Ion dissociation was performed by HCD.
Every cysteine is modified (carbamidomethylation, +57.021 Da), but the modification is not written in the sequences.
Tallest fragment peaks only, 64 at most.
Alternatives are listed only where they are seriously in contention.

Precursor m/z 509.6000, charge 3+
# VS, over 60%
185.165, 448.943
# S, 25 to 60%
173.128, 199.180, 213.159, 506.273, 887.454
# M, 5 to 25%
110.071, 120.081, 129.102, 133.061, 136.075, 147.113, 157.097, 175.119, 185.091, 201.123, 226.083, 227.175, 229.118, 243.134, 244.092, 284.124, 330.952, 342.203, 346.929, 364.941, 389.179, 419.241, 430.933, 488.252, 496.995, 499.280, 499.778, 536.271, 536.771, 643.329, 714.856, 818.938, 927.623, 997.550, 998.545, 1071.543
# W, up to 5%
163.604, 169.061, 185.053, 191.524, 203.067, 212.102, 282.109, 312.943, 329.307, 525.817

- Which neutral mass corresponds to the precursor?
  The expression (m/z − 1.00728) × 3 evaluates to 1525.778 Da.

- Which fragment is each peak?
  175.119 y1, 419.241 y3, 506.273 y4, 643.329 y5, 887.454 y7, 1071.543 y9, 536.271 y9^2, 213.159 b2, 342.203 b3, 185.165 a2, 110.071 Imm-H, 120.081 Imm-F, 536.771 y9^2 M+1

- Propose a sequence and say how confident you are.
  VLENPSPFHSPFR, probability 0.90

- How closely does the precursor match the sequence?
  That is an error of +6.8 ppm, since the calculated m/z is 509.5965.